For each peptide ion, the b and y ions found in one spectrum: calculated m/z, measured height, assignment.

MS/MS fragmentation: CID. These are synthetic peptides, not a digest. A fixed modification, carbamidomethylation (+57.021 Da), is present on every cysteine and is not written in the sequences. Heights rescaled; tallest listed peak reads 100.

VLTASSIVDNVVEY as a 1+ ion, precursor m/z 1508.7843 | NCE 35
472.277, 1 <b5>; 509.261, 1 <y4>; 559.309, 1 <b6>; 623.304, 1 <y5>; 672.393, 4 <b7>; 738.330, 1 <y6>; 771.461, 6 <b8>; 837.399, 7 <y7>;
886.488, 7 <b9>; 950.483, 7 <y8>; 1000.531, 13 <b10>; 1037.515, 3 <y9>; 1099.599, 100 <b11>; 1124.547, 2 <y10>; 1195.584, 2 <y11>; 1198.668, 34 <b12>;
1296.632, 4 <y12>; 1327.710, 38 <b13>; 1409.716, 1 <y13>

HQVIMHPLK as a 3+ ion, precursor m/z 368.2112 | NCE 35
147.113, 24 <y1>; 179.128, 9 <y3++>; 183.100, 9 <b3++>; 247.658, 10 <y4++>; 266.125, 12 <b2>; 305.163, 7 <b5++>; 313.178, 9 <y5++>; 357.250, 100 <y3>;
365.193, 1 <b3>; 373.692, 20 <b6++>; 419.254, 11 <y7++>; 422.218, 26 <b7++>; 478.277, 58 <b4>; 478.760, 58 <b8++>; 483.284, 6 <y8++>; 494.309, 39 <y4>;
609.318, 14 <b5>; 625.349, 16 <y5>; 738.433, 4 <y6>; 746.377, 4 <b6>; 843.429, 1 <b7>

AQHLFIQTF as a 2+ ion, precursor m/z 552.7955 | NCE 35
166.086, 12 <y1>; 200.103, 1 <b2>; 267.134, 60 <y2>; 299.161, 1 <b5++>; 337.162, 5 <b3>; 395.193, 28 <y3>; 419.732, 4 <b7++>; 450.246, 12 <b4>;
470.256, 100 <b8++>; 508.277, 18 <y4>; 517.277, 1 <y8++>; 597.314, 33 <b5>; 655.345, 8 <y5>; 710.398, 66 <b6>; 768.429, 3 <y6>; 838.457, 97 <b7>;
905.488, 1 <y7>; 939.505, 20 <b8>

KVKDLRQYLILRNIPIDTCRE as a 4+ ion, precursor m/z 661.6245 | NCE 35
228.171, 1 <b2>; 232.600, 1 <y3++>; 236.150, 1 <b4++>; 283.124, 1 <y4++>; 290.184, 1 <b7+++>; 304.162, 1 <y2>; 340.637, 1 <y5++>; 344.538, 1 <b8+++>;
356.266, 1 <b3>; 370.742, 1 <b6++>; 382.233, 1 <b9+++>; 397.179, 1 <y6++>; 425.215, 1 <y10+++>; 445.705, 1 <y7++>; 464.192, 1 <y3>; 471.293, 8 <b4>;
500.605, 1 <y12+++>; 502.247, 1 <y8++>; 516.303, 1 <b8++>; 538.299, 1 <y13+++>; 559.269, 1 <y9++>; 565.240, 11 <y4>; 572.846, 1 <b9++>; 584.377, 1 <b5>;
585.365, 3 <b14+++>; 592.654, 1 <y14+++>; 617.716, 3 <b15+++>; 629.388, 2 <b10++>; 635.340, 2 <y15+++>; 637.320, 1 <y10++>; 655.410, 1 <b16+++>; 680.267, 3 <y5>;
685.930, 1 <b11++>; 687.374, 3 <y16+++>; 693.753, 4 <b17+++>; 693.862, 4 <y11++>; 725.069, 100 <y17+++>; 727.435, 1 <b18+++>; 740.478, 1 <b6>; 750.404, 3 <y12++>;
763.980, 14 <b12++>; 793.351, 3 <y6>; 806.109, 31 <y19+++>; 806.946, 19 <y13++>; 832.813, 5 <b20+++>; 839.132, 35 <y20+++>; 868.536, 2 <b7>; 877.544, 3 <b14++>;
888.477, 1 <y14++>; 890.404, 4 <y7>; 952.507, 3 <y15++>; 982.612, 1 <b16++>; 1003.488, 1 <y8>; 1030.557, 1 <y16++>; 1031.600, 1 <b8>; 1040.125, 1 <b17++>;
1090.649, 1 <b18++>; 1117.531, 1 <y9>; 1144.613, 1 <y18++>; 1144.684, 1 <b9>; 1208.660, 1 <y19++>; 1257.768, 1 <b10>; 1273.632, 1 <y10>; 1370.852, 1 <b11>

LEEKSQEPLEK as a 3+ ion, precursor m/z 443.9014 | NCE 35
147.113, 3 <y1>; 195.123, 1 <y3++>; 243.134, 58 <b2>; 243.650, 58 <y4++>; 250.639, 1 <b4++>; 276.155, 2 <y2>; 294.155, 1 <b5++>; 308.171, 1 <y5++>;
358.185, 2 <b6++>; 372.177, 4 <b3>; 372.200, 4 <y6++>; 389.239, 2 <y3>; 422.706, 26 <b7++>; 471.232, 4 <b8++>; 486.292, 37 <y4>; 500.271, 2 <b4>;
527.774, 7 <b9++>; 587.304, 2 <b5>; 592.296, 6 <b10++>; 608.806, 100 <y10++>; 615.335, 8 <y5>; 715.362, 2 <b6>; 743.393, 2 <y6>; 830.425, 12 <y7>;
844.405, 5 <b7>; 941.457, 2 <b8>; 958.520, 1 <y8>; 1054.542, 1 <b9>; 1087.563, 1 <y9>

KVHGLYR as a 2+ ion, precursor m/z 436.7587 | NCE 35
175.119, 6 <y1>; 228.171, 6 <b2>; 268.171, 4 <b5++>; 323.177, 100 <y5++>; 338.182, 4 <y2>; 365.230, 12 <b3>; 372.711, 34 <y6++>; 422.251, 4 <b4>;
451.266, 3 <y3>; 508.288, 36 <y4>; 535.335, 2 <b5>; 645.347, 61 <y5>; 698.398, 5 <b6>; 744.415, 27 <y6>